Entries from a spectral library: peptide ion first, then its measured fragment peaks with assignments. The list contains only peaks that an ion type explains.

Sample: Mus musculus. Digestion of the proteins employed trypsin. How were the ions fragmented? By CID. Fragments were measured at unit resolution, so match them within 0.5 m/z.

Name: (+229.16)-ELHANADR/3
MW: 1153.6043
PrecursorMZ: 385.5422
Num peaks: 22
110.09 4 H immonium
175.18 15 y1+
290.17 3 y2+
305.33 100 b3++
340.81 26 b4++
342.23 13 y6++
359.26 34 b1+
360.19 2 b1+ isotope
361.19 12 y3+
362.21 2 y3+ isotope
379.87 51 precursor-H2O+++
397.70 14 b5++
398.80 40 y7++
433.24 4 b6++
472.26 37 b2+
473.28 4 b2+ isotope
475.18 38 y4+
476.10 6 y4+ isotope
490.96 47 b7++
546.34 79 y5+
609.26 11 b3+
610.34 2 b3+ isotope
Certainty: 0.99